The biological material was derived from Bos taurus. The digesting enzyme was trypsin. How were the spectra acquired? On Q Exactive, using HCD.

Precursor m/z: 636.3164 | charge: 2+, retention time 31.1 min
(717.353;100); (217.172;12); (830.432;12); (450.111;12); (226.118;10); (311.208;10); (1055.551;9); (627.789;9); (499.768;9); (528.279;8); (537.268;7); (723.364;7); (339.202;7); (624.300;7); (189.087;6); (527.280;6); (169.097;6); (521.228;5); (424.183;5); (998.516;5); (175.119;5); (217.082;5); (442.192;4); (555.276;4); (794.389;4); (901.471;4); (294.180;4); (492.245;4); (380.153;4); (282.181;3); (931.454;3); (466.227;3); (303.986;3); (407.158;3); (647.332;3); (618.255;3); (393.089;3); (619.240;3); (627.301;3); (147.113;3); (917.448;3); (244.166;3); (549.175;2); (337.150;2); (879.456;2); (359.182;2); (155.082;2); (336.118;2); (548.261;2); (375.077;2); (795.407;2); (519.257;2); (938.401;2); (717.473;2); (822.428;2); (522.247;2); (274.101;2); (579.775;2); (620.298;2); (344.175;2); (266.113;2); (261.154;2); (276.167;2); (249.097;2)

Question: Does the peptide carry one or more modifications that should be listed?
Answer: No, none to report.

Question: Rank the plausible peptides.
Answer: SEGPALPQSERT
Conf.: 99%

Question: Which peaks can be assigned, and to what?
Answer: 276.167 y2; 492.245 y4; 620.298 y5; 717.353 y6; 359.182 y6++; 830.432 y7; 901.471 y8; 998.516 y9; 499.768 y9++; 1055.551 y10; 528.279 y10++; 217.082 b2; 274.101 b3; 442.192 b5; 555.276 b6; 424.183 b5-H2O; 537.268 b6-H2O; 189.087 a2; 527.280 a6; 627.301 parent-H2O++; 627.789 parent-NH3++; 155.082 int(GP); 169.097 int(PA); 226.118 int(PQ); 282.181 int(PAL); 339.202 int(LPQ)

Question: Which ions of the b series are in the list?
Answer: b2, b3, b5 and b6.

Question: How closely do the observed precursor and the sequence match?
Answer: By calculation the m/z is 636.3149, which means an error of +2.3 ppm.

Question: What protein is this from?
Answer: Interleukin-15 receptor subunit alpha (IL15RA, A0AAA9T5E2), residues 332 to 343.